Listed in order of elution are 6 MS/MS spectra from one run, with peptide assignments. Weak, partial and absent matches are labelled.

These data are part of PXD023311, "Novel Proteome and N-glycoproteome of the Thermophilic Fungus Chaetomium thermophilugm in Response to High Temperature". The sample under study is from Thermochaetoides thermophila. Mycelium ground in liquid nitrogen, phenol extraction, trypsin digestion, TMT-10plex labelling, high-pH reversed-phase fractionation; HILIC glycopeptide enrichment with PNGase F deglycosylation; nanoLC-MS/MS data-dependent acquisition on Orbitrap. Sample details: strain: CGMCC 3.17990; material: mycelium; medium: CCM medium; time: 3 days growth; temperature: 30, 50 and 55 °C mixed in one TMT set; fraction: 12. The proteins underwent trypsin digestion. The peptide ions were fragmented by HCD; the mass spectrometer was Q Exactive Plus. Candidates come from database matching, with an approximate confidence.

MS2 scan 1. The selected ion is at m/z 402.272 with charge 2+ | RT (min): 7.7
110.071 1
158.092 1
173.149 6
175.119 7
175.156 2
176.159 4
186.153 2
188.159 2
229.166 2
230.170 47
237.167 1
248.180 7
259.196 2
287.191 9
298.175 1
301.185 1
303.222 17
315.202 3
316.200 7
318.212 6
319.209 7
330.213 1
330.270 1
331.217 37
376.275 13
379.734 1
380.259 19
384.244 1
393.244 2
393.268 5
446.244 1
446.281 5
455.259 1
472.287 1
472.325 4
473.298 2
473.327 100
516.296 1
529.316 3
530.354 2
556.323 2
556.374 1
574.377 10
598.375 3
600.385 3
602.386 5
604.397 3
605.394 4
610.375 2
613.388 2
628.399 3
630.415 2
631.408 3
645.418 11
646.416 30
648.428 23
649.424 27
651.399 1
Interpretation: no confident match

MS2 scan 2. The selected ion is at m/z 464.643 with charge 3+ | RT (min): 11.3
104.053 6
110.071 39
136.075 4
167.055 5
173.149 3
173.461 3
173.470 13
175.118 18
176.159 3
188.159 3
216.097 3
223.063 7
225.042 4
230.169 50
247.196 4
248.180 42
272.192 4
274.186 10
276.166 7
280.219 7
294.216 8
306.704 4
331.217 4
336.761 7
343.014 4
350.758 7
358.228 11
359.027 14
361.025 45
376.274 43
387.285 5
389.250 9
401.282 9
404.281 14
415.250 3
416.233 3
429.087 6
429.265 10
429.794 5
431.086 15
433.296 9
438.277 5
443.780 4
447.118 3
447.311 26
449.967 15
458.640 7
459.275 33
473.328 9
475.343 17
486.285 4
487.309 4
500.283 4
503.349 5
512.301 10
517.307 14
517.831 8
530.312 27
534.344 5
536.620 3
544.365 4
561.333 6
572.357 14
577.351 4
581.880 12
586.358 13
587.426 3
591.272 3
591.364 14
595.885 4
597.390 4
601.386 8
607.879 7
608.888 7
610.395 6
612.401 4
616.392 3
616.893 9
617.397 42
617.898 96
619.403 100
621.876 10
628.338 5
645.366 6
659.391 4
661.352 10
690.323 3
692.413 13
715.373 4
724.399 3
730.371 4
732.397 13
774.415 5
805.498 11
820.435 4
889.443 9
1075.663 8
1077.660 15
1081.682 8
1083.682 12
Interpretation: [TMT6plex]-K[TMT6plex]LTGTGK[TMT6plex] [0.90]
Residues the ladder does not order: none
What each peak is:
cleaved tag 230.169
b1^2 294.216
b2^2 350.758
y1 376.274
b3^2 401.282
b4^2 429.794
y2 433.296
p-H2O^3 458.640
y3 534.344
b1 587.426
y4 591.364
y5 692.413
y6 805.498
Further peaks fit a co-eluting peptide: [TMT6plex]-QATMSQQITR, charge 3, m/z 464.92; its peaks: y1 175.118, y2 276.166, y3 389.250, b2 429.265, y4 517.307, b3 530.312, y5 645.366, b4 661.352, y6 732.397

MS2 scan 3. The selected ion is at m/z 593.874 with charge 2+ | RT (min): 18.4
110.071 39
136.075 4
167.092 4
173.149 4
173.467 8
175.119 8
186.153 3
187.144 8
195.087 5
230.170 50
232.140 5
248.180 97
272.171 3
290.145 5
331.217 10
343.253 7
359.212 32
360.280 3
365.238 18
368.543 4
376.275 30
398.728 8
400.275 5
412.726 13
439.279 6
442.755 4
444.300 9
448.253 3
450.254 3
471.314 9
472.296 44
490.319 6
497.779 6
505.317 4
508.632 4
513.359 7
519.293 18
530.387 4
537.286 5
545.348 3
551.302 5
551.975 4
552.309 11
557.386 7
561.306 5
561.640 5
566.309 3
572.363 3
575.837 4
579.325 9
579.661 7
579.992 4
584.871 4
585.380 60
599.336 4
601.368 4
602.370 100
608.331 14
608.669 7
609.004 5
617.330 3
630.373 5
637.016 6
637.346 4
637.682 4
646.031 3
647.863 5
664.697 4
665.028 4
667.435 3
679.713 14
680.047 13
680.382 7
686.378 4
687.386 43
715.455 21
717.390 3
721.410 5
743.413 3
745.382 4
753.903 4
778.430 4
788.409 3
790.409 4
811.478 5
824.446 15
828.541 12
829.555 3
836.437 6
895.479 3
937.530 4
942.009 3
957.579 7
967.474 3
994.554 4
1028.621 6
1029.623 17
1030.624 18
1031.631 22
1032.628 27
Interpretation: [TMT6plex]-LELGTLRR [0.60]
What each peak is:
y1 175.119
cleaved tag 230.170
y2 331.217
b1 343.253
y3 444.300
b2 472.296
y4 545.348
a3 557.386
p-H2O^2 584.871
b3 585.380
y5 602.370
y6 715.455

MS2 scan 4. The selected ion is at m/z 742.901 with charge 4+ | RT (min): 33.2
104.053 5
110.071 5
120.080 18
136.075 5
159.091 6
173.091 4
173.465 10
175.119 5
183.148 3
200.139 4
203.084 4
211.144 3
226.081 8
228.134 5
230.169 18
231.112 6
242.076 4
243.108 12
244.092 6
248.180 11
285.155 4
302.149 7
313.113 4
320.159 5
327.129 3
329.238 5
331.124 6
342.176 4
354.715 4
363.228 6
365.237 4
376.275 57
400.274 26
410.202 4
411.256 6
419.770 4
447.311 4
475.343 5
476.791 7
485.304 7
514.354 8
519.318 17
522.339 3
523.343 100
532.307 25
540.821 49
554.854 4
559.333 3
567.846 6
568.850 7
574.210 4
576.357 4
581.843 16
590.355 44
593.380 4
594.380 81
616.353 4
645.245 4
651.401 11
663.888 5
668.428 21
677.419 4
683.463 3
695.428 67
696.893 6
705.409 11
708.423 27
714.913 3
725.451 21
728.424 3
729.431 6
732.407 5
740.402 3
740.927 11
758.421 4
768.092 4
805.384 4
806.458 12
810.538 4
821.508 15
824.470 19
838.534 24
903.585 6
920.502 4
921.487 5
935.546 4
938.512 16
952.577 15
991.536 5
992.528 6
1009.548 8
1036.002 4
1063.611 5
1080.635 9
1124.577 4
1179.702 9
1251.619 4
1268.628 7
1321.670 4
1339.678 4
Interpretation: no peptide assigned

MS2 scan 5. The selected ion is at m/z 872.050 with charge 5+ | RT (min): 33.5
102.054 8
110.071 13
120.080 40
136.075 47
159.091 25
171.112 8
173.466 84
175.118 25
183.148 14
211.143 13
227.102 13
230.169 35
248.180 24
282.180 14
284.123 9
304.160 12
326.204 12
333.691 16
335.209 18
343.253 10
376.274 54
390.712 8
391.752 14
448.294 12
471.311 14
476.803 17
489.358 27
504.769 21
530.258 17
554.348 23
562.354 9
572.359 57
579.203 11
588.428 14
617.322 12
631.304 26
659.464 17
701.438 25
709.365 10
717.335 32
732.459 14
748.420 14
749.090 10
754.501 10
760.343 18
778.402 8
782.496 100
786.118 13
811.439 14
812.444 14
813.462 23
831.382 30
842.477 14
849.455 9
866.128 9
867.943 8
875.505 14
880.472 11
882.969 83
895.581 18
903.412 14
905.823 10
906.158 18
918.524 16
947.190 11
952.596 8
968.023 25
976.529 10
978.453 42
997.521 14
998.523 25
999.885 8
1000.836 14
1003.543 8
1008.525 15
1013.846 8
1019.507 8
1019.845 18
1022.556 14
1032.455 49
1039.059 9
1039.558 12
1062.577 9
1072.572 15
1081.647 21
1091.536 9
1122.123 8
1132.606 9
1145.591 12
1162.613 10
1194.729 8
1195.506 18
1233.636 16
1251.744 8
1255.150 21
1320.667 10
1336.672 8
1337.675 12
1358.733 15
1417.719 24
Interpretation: no confident match

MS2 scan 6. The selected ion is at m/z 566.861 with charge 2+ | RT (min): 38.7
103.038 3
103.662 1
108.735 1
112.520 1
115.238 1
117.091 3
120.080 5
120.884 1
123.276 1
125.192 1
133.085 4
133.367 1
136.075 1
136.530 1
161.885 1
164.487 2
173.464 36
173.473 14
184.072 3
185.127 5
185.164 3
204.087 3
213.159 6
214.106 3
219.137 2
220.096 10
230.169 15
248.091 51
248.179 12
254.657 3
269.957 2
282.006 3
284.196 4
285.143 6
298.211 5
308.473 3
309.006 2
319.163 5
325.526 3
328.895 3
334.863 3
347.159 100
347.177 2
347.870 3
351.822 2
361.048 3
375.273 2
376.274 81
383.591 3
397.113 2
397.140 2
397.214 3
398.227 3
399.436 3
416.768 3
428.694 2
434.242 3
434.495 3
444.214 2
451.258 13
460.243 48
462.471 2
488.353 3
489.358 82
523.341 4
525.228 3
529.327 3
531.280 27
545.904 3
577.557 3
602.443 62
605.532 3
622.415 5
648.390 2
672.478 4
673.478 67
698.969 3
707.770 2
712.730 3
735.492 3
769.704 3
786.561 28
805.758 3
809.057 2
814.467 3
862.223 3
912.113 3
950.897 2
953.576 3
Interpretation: no peptide assigned